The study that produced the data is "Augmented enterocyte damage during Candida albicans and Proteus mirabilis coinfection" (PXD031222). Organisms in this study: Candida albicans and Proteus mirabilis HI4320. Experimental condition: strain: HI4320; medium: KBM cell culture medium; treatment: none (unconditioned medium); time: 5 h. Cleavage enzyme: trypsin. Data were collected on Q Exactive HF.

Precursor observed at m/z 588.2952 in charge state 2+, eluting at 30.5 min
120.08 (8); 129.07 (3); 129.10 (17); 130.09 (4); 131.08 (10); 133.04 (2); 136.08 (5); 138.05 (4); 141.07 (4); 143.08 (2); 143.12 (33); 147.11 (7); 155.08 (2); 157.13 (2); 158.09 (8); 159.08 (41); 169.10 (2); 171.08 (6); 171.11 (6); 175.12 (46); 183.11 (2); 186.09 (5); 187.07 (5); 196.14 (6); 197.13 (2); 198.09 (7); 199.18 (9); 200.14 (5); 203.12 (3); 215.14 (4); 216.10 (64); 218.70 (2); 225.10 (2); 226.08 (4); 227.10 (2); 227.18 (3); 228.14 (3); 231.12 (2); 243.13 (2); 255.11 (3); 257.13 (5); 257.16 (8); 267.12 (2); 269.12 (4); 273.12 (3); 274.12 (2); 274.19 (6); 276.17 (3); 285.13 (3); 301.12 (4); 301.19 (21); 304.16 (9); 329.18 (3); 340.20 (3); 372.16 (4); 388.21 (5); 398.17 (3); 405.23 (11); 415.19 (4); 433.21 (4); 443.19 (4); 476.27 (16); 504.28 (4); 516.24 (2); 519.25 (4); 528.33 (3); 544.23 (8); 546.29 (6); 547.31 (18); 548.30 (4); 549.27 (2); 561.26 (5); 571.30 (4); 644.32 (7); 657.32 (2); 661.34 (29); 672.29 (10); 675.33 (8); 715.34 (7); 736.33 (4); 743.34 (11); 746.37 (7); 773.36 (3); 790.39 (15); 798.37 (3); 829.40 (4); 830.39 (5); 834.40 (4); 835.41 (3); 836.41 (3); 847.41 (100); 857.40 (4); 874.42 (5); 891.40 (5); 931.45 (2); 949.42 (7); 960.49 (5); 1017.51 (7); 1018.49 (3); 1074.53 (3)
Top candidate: TGGIGENAAMVR (almost certain)
Molecular formula: C47H82N16O17S | Precursor error: -0.5 ppm | Bonds covered: 11 of 11 | Observed mass: 1174.576 Da | Termini: one end was not made by the enzyme | Residues the ladder does not order: none
Fragment matches: 175.12 = y1 +R, 274.19 = y2 +V, 405.23 = y3 +M, 476.27 = y4 +A, 547.31 = y5 +A, 661.34 = y6 +N, 790.39 = y7 +E, 847.41 = y8 +G, 960.49 = y9 +I, 1017.51 = y10 +G, 1074.53 = y11 +G, 159.08 = b2 +TG, 216.10 = b3 +G, 329.18 = b4 +I, 158.09 = y1-NH3, 257.16 = y2-NH3, 388.21 = y3-NH3, 644.32 = y6-NH3, 773.36 = y7-NH3, 829.40 = y8-H2O, 830.39 = y8-NH3, 141.07 = b2-H2O, 198.09 = b3-H2O, 131.08 = a2, 301.19 = a4, 143.08 = int. AA, 143.12 = int. GI-CO, 171.11 = int. GI, 186.09 = int. NA, 187.07 = int. GE, 203.12 = int. MV-CO, 228.14 = int. GGI, 231.12 = int. MV, 257.13 = int. NAA, 274.12 = int. AAM